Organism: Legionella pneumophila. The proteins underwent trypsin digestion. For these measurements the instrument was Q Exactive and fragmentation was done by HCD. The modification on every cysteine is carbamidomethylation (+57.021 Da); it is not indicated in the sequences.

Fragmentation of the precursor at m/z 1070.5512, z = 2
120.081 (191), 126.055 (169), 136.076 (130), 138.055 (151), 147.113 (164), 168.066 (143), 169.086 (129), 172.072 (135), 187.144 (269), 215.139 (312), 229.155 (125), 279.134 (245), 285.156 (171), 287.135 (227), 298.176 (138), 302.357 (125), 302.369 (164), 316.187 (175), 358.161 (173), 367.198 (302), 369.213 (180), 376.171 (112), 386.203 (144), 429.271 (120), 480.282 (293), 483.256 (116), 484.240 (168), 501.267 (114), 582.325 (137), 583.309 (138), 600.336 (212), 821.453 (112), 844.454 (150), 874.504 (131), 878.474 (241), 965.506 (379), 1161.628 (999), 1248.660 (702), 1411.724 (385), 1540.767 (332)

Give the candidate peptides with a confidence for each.
TITANVEYSPVSGGGGAVLGYK
Certainty: 99%

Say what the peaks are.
{"immonium Y": 136.08, "y1": 147.11, "int GGG": 172.07, "a2": 187.14, "b2": 215.14, "int ANV": 285.16, "int TAN": 287.14, "b3-H2O": 298.18, "b3": 316.19, "y3": 367.20, "b4-H2O": 369.21, "int TANV": 386.20, "y4": 480.28, "y11++": 483.26, "b5-NH3": 484.24, "b5": 501.27, "b6-H2O": 582.33, "b6-NH3": 583.31, "b6": 600.34, "y9": 821.45, "y10": 878.47, "y11": 965.51, "y13": 1161.63, "y14": 1248.66, "y15": 1411.72, "y16": 1540.77}

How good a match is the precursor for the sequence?
The deviation from the calculated m/z of 1070.5497 is +1.4 ppm.

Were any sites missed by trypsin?
Zero.